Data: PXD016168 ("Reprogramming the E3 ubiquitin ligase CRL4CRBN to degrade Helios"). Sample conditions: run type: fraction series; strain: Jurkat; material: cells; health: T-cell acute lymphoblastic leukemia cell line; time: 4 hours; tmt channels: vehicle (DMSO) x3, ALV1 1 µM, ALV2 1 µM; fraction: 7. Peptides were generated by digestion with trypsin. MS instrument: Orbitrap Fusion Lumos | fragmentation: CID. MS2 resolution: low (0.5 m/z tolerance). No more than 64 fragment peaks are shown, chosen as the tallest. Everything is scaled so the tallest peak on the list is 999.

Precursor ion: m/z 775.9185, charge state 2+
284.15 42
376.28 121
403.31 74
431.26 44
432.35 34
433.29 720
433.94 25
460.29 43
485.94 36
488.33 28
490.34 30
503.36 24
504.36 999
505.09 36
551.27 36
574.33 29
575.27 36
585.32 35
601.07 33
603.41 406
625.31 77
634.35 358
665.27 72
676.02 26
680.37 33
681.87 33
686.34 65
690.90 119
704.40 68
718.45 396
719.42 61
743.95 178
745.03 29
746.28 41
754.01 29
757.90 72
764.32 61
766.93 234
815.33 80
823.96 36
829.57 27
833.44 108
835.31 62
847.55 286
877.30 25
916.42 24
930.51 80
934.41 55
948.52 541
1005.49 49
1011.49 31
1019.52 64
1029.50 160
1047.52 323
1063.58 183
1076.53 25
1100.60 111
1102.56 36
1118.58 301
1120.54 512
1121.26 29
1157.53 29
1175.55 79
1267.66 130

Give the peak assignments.
y1 +K(+229.16) (376.28), y2 +G (433.29), y3 +A (504.36), y4 +V (603.41), y5 +D (718.45), y6 +E (847.55), y7 +T (948.52), y8 +D (1063.58), y9 +G (1120.54), y10 +F (1267.66), y10(2+) (634.35), y11(2+) +I (690.90), b3 +LGI (284.15), b4 +F (431.26), b5 +G (488.33), b7 +DT (704.40), b8 +E (833.44), b10 +DV (1047.52), b11 +A (1118.58), b12 +G (1175.55), y6-H2O (829.57), y9-H2O (1102.56), b7-H2O (686.34), b8-H2O (815.33), b10-H2O (1029.50), b11-H2O (1100.60), b12-H2O (1157.53), a4 (403.31), a5 (460.29), a10 (1019.52), y7-H2O or b9-H2O (930.51), prec-H2O(2+) (766.93)

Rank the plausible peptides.
LGIFGDTEDVAGK(+229.16)
Match confidence: near certain

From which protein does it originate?
Sarcoplasmic/endoplasmic reticulum calcium ATPase 3 (ATP2A3, Q93084), residues 639 to 651.

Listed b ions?
b3, b4, b5, b7, b8, b10, b11 and b12.

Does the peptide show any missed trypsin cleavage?
No.

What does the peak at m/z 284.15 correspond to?
At m/z 284.15 the ion is b3, which denotes the first 3 residues (LGI), charge 1+.